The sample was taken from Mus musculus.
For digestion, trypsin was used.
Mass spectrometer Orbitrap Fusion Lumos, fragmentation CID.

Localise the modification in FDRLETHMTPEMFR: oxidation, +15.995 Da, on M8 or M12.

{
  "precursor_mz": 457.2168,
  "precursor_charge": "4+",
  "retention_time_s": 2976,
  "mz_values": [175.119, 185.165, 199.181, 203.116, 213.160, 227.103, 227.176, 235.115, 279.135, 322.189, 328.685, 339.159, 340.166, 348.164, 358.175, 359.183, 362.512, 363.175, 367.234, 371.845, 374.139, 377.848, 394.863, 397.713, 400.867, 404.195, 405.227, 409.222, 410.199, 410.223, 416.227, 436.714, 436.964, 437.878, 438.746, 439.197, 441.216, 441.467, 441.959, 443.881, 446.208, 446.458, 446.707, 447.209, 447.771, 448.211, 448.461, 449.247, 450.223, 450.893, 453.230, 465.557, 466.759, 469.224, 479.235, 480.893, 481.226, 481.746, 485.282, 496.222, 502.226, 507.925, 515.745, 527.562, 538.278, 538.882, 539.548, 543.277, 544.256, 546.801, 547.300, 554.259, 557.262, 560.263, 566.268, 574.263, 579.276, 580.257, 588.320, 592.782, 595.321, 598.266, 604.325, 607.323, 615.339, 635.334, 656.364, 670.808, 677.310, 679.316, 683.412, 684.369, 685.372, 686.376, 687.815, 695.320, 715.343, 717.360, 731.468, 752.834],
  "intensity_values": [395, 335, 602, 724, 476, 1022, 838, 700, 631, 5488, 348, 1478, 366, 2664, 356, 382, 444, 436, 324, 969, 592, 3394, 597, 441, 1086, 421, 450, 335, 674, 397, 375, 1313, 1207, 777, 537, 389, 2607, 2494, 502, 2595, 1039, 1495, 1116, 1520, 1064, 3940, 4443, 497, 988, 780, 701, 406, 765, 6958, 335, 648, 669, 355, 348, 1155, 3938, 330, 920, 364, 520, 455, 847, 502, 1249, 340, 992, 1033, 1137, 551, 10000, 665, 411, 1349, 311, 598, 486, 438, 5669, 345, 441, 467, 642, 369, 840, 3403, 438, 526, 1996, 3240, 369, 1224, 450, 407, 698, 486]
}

The site turns out to be M12: FDRLETHMTPEM[+15.9949]FR. It is M12, and not M8, that fits b9+++ at 377.848, y3 at 469.224 and b9++ at 566.268.

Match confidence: 99%
Peak labels: 175.119 [y1]; 203.116 [y3-CH4SO++]; 227.103 [internal PE]; 235.115 [y3++]; 322.189 [y2]; 339.159 [y5-H2O++]; 348.164 [y5++]; 374.139 [internal PEM[+15.9949]]; 377.848 [b9+++]; 405.227 [y3-CH4SO]; 410.199 [b10+++]; 441.216 [b7-H2O++]; 450.223 [b7++]; 469.224 [y3]; 502.226 [b12+++]; 515.745 [b8++]; 557.262 [b9-H2O++]; 560.263 [y13+++]; 566.268 [b9++]; 580.257 [y4-H2O]; 598.266 [y4]; 670.808 [b11-NH3++]; 677.310 [y5-H2O]; 679.316 [b11++]; 695.320 [y5]; 752.834 [b12++]